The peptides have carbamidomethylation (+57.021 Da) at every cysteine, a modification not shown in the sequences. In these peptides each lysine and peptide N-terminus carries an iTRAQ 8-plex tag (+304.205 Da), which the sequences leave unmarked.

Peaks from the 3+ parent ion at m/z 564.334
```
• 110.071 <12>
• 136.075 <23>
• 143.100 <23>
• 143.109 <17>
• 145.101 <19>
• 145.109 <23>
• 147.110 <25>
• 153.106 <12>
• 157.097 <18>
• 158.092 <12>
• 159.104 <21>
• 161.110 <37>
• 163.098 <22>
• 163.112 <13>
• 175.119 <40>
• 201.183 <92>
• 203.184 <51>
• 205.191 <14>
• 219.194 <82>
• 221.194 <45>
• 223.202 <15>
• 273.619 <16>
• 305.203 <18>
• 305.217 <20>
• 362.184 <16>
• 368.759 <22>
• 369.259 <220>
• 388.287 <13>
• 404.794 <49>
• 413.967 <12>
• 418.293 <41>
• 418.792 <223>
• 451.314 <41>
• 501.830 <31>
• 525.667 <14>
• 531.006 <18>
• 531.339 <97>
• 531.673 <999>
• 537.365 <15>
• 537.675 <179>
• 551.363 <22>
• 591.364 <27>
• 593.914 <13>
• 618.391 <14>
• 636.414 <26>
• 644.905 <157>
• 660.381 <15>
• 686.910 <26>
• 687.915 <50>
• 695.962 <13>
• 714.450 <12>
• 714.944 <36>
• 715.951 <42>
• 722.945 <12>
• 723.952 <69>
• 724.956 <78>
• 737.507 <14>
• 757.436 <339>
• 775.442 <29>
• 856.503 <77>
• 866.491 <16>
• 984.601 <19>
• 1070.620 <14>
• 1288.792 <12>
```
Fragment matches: 175.12: y1 +R, 591.36: y5, 737.51: b1 +K, 369.26: b1++, 418.79: b2++ +V, 158.09: y1-NH3, 362.18: y3-NH3, 660.38: y6-H3PO4, 757.44: y7-H3PO4, 856.50: y8-H3PO4, 501.83: b4-H3PO4++, 551.36: b5-H3PO4++, 636.41: b7-H3PO4++, 531.67: prec-H3PO4+++, 305.22: intact tag
Putative peptide: KVPS(+79.97)VLGFR, 99%
Mods: phosphorylation on S4
Formula: C61[13C]14H128N19[15N]2O20P
Calculated mass: 1689.9793 Da
Bonds covered: 4 of 8
Measured neutral mass: 1689.980 Da

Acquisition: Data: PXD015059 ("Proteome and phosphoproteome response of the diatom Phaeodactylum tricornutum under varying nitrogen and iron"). Taxon: Phaeodactylum tricornutum. Conditions of this sample: material: cells; fraction: fraction 1. The experiment used LTQ Orbitrap Velos as its mass spectrometer.